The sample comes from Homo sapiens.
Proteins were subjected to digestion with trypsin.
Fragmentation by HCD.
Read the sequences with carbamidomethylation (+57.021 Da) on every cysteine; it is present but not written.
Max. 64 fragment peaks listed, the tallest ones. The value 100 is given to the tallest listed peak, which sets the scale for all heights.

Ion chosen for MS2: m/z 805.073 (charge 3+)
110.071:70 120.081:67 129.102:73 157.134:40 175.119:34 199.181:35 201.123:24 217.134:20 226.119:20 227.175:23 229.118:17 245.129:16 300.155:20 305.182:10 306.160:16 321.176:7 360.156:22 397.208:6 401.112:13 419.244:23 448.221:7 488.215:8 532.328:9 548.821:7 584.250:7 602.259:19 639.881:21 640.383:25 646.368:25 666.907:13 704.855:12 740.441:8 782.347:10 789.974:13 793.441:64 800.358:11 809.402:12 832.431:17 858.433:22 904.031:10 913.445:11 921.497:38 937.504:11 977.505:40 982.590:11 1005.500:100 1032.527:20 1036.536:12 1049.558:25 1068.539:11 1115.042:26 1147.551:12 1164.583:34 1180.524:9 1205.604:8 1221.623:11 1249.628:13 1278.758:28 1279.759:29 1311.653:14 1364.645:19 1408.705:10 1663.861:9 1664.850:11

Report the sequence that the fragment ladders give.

The neutral mass of the precursor (m/z 805.073, 3+) is 2412.197 Da.

y series, C-terminal residue first, counted from water plus a proton (19.018):
y1 175.119: +156.101 = R
y2 306.160: +131.041 = M
y3 419.244: +113.084 = L/I
y4 532.328: +113.084 = L/I
y5 646.368: +114.040 = N
y6 793.441: +147.073 = F
y7 921.497: +128.056 = Q
y8 1049.558: +128.061 = Q
y9 1164.583: +115.025 = D
y10 1311.653: +147.070 = F
y11 1408.705: +97.052 = P
Delta (MH+ - last y): 1004.50 = unidentified residues

b ladder as read from the N-terminus, with a proton (1.007) as the base:
b ion 300.155: +299.148 = maybe L/I + W; order not shown
b ion 858.433: +558.278 = unidentified residues
b ion 1005.500: +147.067 = F
b ion 1249.628: +244.128 = maybe F + P, or L/I + M; order not shown
b ion 1364.645: +115.017 = D

These singly charged ions give only part of the sequence: [299.148 Da][558.278 Da]FPFDQQFNLLMR. Mass does not tell L from I, so L stands for either.

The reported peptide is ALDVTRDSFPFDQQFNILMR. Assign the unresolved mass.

ALD accounts for the 299.148 gap (calc. 299.148).
VTRDS accounts for the 558.278 gap (calc. 558.276).
Its calculated mass is 2412.190 Da, and the precursor gives 2412.197.

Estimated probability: 99%
Annotation: b9 (1005.50) | imm F (120.08) | y6 (793.44) | a2 (157.13) | a9 (977.51) | y7 (921.50) | internal IL-28 (199.18) | y1 (175.12) | y9 (1164.58) | y18^2 (1115.04) | y5 (646.37) | y8 (1049.56) | internal VT (201.12) | internal IL (227.18) | y3 (419.24) | b8 (858.43) | internal PFD (360.16) | internal FP-28 (217.13) | b3 (300.16) | y8-17 (1032.53) | b12 (1364.65) | internal LD (229.12) | y2 (306.16) | internal FP (245.13) | y10 (1311.65) | b11 (1249.63) | y11^2 (704.86) | y9-17 (1147.55) | a11 (1221.62) | y11 (1408.71) | y4 (532.33) | internal PFDQ (488.22)